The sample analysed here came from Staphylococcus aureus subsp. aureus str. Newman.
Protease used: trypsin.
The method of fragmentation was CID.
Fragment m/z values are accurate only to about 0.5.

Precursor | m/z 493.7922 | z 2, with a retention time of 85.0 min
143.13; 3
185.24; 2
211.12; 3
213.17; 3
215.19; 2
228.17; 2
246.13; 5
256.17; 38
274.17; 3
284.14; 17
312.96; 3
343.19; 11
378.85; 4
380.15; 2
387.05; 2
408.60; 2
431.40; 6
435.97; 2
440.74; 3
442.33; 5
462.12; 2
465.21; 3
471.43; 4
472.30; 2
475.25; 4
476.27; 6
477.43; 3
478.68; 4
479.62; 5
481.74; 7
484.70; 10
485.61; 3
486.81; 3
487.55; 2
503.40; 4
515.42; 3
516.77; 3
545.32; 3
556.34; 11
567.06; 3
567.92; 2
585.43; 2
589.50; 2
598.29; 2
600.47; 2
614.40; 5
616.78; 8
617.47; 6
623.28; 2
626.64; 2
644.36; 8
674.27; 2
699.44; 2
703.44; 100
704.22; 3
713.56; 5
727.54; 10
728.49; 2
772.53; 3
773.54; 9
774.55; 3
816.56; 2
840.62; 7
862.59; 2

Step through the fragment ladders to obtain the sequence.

The neutral mass calculated from the precursor m/z 493.7922 and charge 2+ is 985.570 Da.

The y ions, taken from the C-terminus, build up from water plus a proton (19.018):
y2 246.13: +227.11 = a gap, perhaps A + R, or K/Q + V, or L/I + N
y3 343.19: +97.06 = P
y4 442.33: +99.14 = V
y5 556.34: +114.01 = N
y6 703.44: +147.10 = F
y7 816.56: +113.12 = L/I
Going from the last y ion to the whole peptide (MH+): 170.02 = L/I with the terminal +57.02

b ladder from the N-terminus, baseline proton = 1.007:
b2 284.14: +283.13 = a gap, perhaps P + W
b3 431.40: +147.26 = F
b4 545.32: +113.92 = N
b5 644.36: +99.04 = V
Last b -> MH+ - H2O (whole peptide): 324.21 = a gap of unknown composition

What the steps support is (cam)-LLFNVP[227.11 Da]; they leave the rest open. Mass does not tell L from I, so L stands for either.

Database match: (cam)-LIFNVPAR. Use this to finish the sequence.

227.11: AR, 227.138 by calculation
Calculated mass 985.571 Da; observed 985.570 Da.

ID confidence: 90%
Labelled peaks: {"143.13": "a1", "228.17": "y2-18", "246.13": "y2", "256.17": "a2", "284.14": "b2", "343.19": "y3", "431.40": "b3", "442.33": "y4", "484.70": "precursor-18^2", "545.32": "b4", "556.34": "y5", "644.36": "b5", "703.44": "y6", "816.56": "y7"}